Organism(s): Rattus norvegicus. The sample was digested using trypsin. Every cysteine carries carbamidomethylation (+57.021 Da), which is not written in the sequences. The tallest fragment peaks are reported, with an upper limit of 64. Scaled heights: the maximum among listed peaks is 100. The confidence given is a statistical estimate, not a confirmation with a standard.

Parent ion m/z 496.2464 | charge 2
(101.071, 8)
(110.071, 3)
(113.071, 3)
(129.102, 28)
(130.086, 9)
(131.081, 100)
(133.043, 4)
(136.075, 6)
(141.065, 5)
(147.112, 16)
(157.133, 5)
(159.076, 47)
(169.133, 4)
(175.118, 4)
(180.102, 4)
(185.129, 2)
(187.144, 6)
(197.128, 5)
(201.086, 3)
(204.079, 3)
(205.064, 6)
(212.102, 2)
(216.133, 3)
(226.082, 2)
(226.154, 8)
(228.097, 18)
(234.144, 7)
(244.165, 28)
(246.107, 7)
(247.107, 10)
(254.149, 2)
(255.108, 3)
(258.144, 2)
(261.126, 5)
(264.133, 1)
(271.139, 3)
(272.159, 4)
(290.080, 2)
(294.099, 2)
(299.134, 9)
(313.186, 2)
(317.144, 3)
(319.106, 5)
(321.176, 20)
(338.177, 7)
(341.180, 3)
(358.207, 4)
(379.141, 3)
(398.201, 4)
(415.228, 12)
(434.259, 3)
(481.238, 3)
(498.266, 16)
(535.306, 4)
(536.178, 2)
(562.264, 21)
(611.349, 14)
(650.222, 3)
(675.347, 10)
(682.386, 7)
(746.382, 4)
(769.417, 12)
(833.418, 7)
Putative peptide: SASAIM(+15.99)GNPK
Est. probability: 99%
Alternative assignments: -
Modified residues: oxidation on M6; Monoisotopic mass: 990.4804 Da; Matched intensity: 77%; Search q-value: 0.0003; Observed mass: 990.478 Da; Order not shown by the fragments: S1-A2
Labelled peaks:
(101.071, 8) [?]
(110.071, 3) [?]
(113.071, 3) [?]
(129.102, 28) [y1-H2O]
(130.086, 9) [y1-NH3]
(131.081, 100) [a2]
(133.043, 4) [?]
(136.075, 6) [?]
(141.065, 5) [b2-H2O]
(147.112, 16) [y1]
(157.133, 5) [AI-CO internal]
(159.076, 47) [b2]
(169.133, 4) [?]
(175.118, 4) [?]
(180.102, 4) [?]
(185.129, 2) [AI internal]
(187.144, 6) [?]
(197.128, 5) [?]
(201.086, 3) [?]
(204.079, 3) [?]
(205.064, 6) [M(+15.99)G internal]
(212.102, 2) [NP internal]
(216.133, 3) [?]
(226.082, 2) [?]
(226.154, 8) [y2-H2O]
(228.097, 18) [b3-H2O]
(234.144, 7) [?]
(244.165, 28) [y2]
(246.107, 7) [b3]
(247.107, 10) [?]
(254.149, 2) [SAI-H2O internal]
(255.108, 3) [?]
(258.144, 2) [?]
(261.126, 5) [IM(+15.99) internal]
(264.133, 1) [?]
(271.139, 3) [?]
(272.159, 4) [SAI internal]
(290.080, 2) [?]
(294.099, 2) [?]
(299.134, 9) [b4-H2O]
(313.186, 2) [?]
(317.144, 3) [b4]
(319.106, 5) [M(+15.99)GN internal]
(321.176, 20) [?]
(338.177, 7) [y6++]
(341.180, 3) [y3-NH3]
(358.207, 4) [y3]
(379.141, 3) [?]
(398.201, 4) [y4-NH3]
(415.228, 12) [y4]
(434.259, 3) [?]
(481.238, 3) [?]
(498.266, 16) [y5-CH4SO]
(535.306, 4) [?]
(536.178, 2) [?]
(562.264, 21) [y5]
(611.349, 14) [y6-CH4SO]
(650.222, 3) [?]
(675.347, 10) [y6]
(682.386, 7) [y7-CH4SO]
(746.382, 4) [y7]
(769.417, 12) [y8-CH4SO]
(833.418, 7) [y8]